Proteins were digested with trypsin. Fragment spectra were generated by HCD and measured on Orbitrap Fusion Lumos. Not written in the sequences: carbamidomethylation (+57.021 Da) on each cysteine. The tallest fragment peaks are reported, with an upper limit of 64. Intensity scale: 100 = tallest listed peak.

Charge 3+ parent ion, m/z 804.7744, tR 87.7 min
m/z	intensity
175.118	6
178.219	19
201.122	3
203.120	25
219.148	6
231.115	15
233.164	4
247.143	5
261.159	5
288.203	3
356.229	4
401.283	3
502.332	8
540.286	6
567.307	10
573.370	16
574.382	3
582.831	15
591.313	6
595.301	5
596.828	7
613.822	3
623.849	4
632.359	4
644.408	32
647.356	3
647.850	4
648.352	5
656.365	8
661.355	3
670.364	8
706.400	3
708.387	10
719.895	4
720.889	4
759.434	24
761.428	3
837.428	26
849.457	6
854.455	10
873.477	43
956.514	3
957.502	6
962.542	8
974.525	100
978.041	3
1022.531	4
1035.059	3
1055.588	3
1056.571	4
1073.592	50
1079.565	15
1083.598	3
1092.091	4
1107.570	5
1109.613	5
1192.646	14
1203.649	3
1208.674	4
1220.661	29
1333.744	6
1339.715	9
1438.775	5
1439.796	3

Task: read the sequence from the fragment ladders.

For the precursor at m/z 804.7744 in charge state 3+, the neutral mass is 2411.301 Da.

Starting from water plus a proton (19.018), the y series reads from the C-terminus:
y1 175.118: +156.100 = R
y2 288.203: +113.085 = L/I
y3 401.283: +113.080 = L/I
y4 502.332: +101.049 = T
y5 573.370: +71.038 = A
y6 644.408: +71.038 = A
y7 759.434: +115.026 = D
y8 873.477: +114.043 = N
y9 974.525: +101.048 = T
y10 1073.592: +99.067 = V
y11 1220.661: +147.069 = F
y12 1333.744: +113.083 = L/I
Final y -> MH+: 1078.56 = an unassigned stretch

b fragments, read from the N-terminus, starting with one proton (1.007):
b2 231.115: +230.108 = perhaps E + T, or M + V (order unknown)
b? 595.301: +364.186 = an unassigned stretch
b? 708.387: +113.086 = L/I
b? 837.428: +129.041 = E
b? 1079.565: +242.137 = perhaps E + L/I, or K + N (order unknown)
b? 1192.646: +113.081 = L/I
b? 1339.715: +147.069 = F
b? 1438.775: +99.060 = V

That gives [230.108 Da][364.186 Da]LE[242.137 Da]LFVTNDAATLLR; these steps do not settle the rest. I and L are not distinguished.

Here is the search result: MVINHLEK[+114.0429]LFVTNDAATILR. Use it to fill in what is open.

230.108: MV, 230.109 by calculation
364.186: INH, 364.186 by calculation
242.137: K[+114.0429], 242.138 by calculation
Peptide mass: 2411.299 Da (calculated).

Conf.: firm
Peak annotations: 175.118: y1; 201.122: internal VT; 203.120: a2; 219.148: internal FV-CO; 231.115: b2; 233.164: internal LF-CO; 247.143: internal FV; 261.159: internal LF; 288.203: y2; 356.229: internal K[+114.0429]L; 401.283: y3; 502.332: y4; 540.286: b8^2; 567.307: a5; 573.370: y5; 595.301: b5; 596.828: b9^2; 644.408: y6; 661.355: b10-H2O^2; 670.364: b10^2; 708.387: b6; 719.895: b11^2; 759.434: y7; 837.428: b7; 873.477: y8; 956.514: y9-H2O; 957.502: y9-NH3; 974.525: y9; 978.041: y16^2; 1035.059: y17^2; 1055.588: y10-H2O; 1056.571: y10-NH3; 1073.592: y10; 1079.565: b8; 1192.646: b9; 1220.661: y11; 1333.744: y12; 1339.715: b10; 1438.775: b11